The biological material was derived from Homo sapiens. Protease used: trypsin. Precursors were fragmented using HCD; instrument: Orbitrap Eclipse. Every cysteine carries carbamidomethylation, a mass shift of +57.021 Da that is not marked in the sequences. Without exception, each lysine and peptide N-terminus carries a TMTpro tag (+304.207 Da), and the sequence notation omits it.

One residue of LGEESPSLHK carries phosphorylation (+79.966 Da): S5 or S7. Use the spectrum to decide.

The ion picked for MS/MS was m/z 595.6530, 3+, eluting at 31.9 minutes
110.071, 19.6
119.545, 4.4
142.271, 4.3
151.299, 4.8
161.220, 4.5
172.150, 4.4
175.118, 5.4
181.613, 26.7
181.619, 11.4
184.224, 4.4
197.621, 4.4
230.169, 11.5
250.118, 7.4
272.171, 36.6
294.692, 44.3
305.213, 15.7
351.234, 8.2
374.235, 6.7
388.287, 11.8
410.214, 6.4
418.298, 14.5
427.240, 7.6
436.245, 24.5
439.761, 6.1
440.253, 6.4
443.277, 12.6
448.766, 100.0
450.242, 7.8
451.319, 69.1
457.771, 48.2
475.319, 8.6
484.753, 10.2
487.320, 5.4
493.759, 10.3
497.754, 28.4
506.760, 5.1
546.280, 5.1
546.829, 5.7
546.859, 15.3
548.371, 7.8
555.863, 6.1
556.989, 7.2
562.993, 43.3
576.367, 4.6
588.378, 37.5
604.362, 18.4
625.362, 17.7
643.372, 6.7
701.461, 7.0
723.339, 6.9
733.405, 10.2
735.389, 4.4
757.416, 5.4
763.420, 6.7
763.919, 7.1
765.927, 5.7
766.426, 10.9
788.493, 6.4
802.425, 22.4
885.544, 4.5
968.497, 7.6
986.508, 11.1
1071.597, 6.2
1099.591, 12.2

y5++ at 443.277, y4 at 788.493 and y5 at 885.544: consistent with S5, not with S7. Modified at S5: LGEES[Phospho]PSLHK.

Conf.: 0.99
Ions assigned:
- 451.319: y1 +K
- 588.378: y2 +H
- 294.692: y2++
- 701.461: y3 +L
- 351.234: y3++
- 788.493: y4 +S
- 885.544: y5 +P
- 443.277: y5++
- 418.298: b1 +L
- 475.319: b2 +G
- 604.362: b3 +E
- 733.405: b4 +E
- 802.425: b5-H3PO4
- 986.508: b7-H3PO4
- 1099.591: b8-H3PO4
- 576.367: a3
- 562.993: parent-H3PO4+++
- 110.071: imm. H
- 305.213: tag ion